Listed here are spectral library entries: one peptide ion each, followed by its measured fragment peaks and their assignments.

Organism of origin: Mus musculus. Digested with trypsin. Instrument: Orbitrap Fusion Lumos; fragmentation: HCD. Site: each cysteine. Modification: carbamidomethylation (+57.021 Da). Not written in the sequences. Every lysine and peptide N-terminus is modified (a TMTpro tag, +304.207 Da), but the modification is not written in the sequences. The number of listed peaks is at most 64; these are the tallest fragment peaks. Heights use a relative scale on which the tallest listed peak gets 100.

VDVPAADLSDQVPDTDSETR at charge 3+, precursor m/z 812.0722
101.071:3.1 [immonium Q]
102.265:2.1
110.071:2.2
141.102:2.1 [int(PA-CO)]
157.060:2.3
158.092:2.3 [y1-NH3]
169.097:7.8 [int(PA)]
175.119:5.9 [y1]
178.259:17.3
185.092:2.7 [int(PD-CO)]
200.139:2.2 [int(QV-CO)]
201.124:8.1 [int(LS)]
203.066:8.6 [int(SD)]
213.087:5.8 [int(PD)]
220.092:2.9
228.134:1.9 [int(QV)]
229.118:4.3 [int(DL)]
230.170:2.9
240.134:4.7 [int(PAA)]
244.093:5.3 [int(DQ)]
259.140:3.2 [y2-NH3]
276.167:18.7 [y2]
298.140:3.2 [int(DLS-H2O)]
314.135:3.0 [int(PDT)]
316.150:3.5 [int(DLS)]
331.125:4.7 [int(SDQ)]
355.136:2.0
355.161:38.6 [int(PAAD)]
358.219:12.8
369.178:1.9
376.289:2.2 [a1]
393.737:8.1
404.284:7.8 [b1]
429.162:4.3 [int(PDTD)]
429.256:3.2
460.701:2.2 [y8++]
468.245:3.3 [int(PAADL)]
492.241:25.8 [y4]
519.310:54.3 [b2]
590.383:6.8 [a3]
607.267:2.9 [y5]
617.375:4.9
618.379:100.0 [b3]
664.295:2.2
690.306:2.4 [y6-H2O]
708.317:25.2 [y6]
786.469:13.9 [b5]
823.344:7.3 [y7]
857.509:10.5 [b6]
876.374:2.5
902.387:3.5 [y8-H2O]
903.376:5.1 [y8-NH3]
920.396:80.8 [y8]
972.533:39.1 [b7]
1019.464:7.7 [y9]
1085.618:4.8 [b8]
1130.496:3.5 [y10-NH3]
1131.502:3.6 [y10-NH3 M+1]
1147.521:3.0 [y10]
1262.547:3.0 [y11]
1287.677:2.2 [b10]
1349.584:3.8 [y12]
1350.584:5.1 [y12 M+1]
1536.294:2.1
Certainty: 99%

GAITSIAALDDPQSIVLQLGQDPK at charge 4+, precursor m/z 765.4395
101.071:2.6 [immonium Q]
178.256:7.2
178.266:5.2
201.123:2.4 [int(SI)]
226.119:13.2 [int(PQ)]
230.170:5.3
242.150:5.3 [int(LQ)]
274.690:10.8 [y2++]
284.088:3.1
295.140:8.7 [int(PQS-H2O)]
299.171:2.4 [int(QLG)]
300.191:2.4 [int(SIV)]
301.114:2.8 [int(GQD)]
305.215:3.3 [cleaved tag]
313.151:6.9 [int(PQS)]
315.201:7.4
341.218:2.4 [int(VLQ)]
344.146:2.8 [int(LDD)]
349.712:25.8
358.717:25.5
367.724:4.5
388.289:3.7
398.240:2.3
408.224:5.3
410.166:4.1
414.199:3.9 [int(LGQD)]
415.259:30.2 [b2-H2O]
424.264:12.2
426.235:3.9 [int(PQSI)]
433.273:13.8 [b2]
451.320:14.4 [y1]
459.783:23.0
495.300:4.5
523.251:3.8
524.248:3.0
525.194:3.0
525.301:4.6 [int(PQSIV)]
546.358:13.3 [b3]
547.368:5.2
548.373:100.0 [y2]
629.396:7.6 [b4-H2O]
638.278:6.3
647.404:9.2 [b4]
656.292:2.4
663.400:13.0 [y3]
694.411:3.2
716.427:36.2 [b5-H2O]
734.438:37.9 [b5]
755.357:3.1
774.433:2.2 [y4-NH3]
791.462:3.5 [y4]
829.507:5.4 [b6-H2O]
847.524:9.6 [b6]
848.478:20.5 [y5]
868.443:3.2
918.559:13.5 [b7]
961.563:9.0 [y6]
989.600:11.0 [b8]
1072.599:2.5 [y7-NH3]
1089.623:4.0 [y7]
1202.708:4.9 [y8]
1217.709:4.0 [b10]
1301.781:4.0 [y9]
1332.734:8.7 [b11]
Certainty: 99%

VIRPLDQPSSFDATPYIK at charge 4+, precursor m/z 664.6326
120.081:15.7 [immonium F]
136.076:5.9 [immonium Y]
159.077:2.8
175.119:2.8
178.262:6.4
207.113:2.3 [int(SF-CO)]
230.171:7.5
233.129:43.8 [int(PY-CO)]
235.108:2.8 [int(SF)]
249.160:3.5
261.124:32.6 [int(PY)]
263.103:5.1 [int(FD)]
270.109:2.5
305.215:4.9 [cleaved tag]
323.226:2.3
350.136:3.4 [int(SFD)]
374.208:3.1 [int(PYI)]
388.289:3.5
404.284:4.6 [b1]
412.764:27.8 [y4++]
450.319:4.1
451.321:84.4 [y1]
499.821:25.8 [b6++]
534.221:3.5 [int(PSSFD)]
562.259:8.2
563.401:3.2
563.850:26.1 [b7++]
564.404:72.0 [y2]
611.336:2.6
628.350:6.6
641.895:3.0
646.888:3.5 [b9-H2O++]
655.893:15.9 [b9++]
675.344:5.3
685.412:4.7
690.405:12.9 [b10-H2O++]
699.409:25.5 [b10++]
727.469:31.7 [y3]
758.946:4.1
763.939:3.2 [b11-H2O++]
772.943:10.8 [b11++]
777.390:3.2
781.458:2.9
790.371:7.7
794.467:2.4
821.454:2.8 [b12-H2O++]
821.950:3.7 [b12-NH3++]
824.522:44.3 [y4]
829.959:3.0
830.457:100.0 [b12++]
851.978:3.0
852.478:4.0
865.975:41.7 [b13++]
894.489:15.6
902.501:7.3
907.494:18.0 [b14-H2O++]
916.500:18.1 [b14++]
937.439:9.4
998.635:13.1 [b6]
1126.693:3.9 [b7]
1164.563:2.3
1502.783:3.7
1503.784:4.6
1574.819:2.4
Certainty: 99%